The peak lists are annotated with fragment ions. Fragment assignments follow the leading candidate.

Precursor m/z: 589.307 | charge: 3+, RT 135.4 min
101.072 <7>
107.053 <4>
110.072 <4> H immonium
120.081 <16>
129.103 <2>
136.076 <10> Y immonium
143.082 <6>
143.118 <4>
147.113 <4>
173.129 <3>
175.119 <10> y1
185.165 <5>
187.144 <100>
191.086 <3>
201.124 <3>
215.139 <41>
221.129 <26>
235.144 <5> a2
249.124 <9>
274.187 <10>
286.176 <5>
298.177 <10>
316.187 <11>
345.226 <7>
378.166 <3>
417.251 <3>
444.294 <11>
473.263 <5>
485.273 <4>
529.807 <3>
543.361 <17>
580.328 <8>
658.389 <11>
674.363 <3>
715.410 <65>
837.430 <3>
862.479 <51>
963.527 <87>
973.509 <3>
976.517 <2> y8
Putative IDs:
  VYVADLESTVHYTLR, probability 0.60
Observed mass: 1764.899 Da

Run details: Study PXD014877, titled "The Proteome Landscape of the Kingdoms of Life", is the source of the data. Recorded for this sample: organism: Gallus gallus; fraction: high-pH fraction 7. Protein digestion was performed with trypsin. Instrument: Q Exactive; fragmentation: HCD.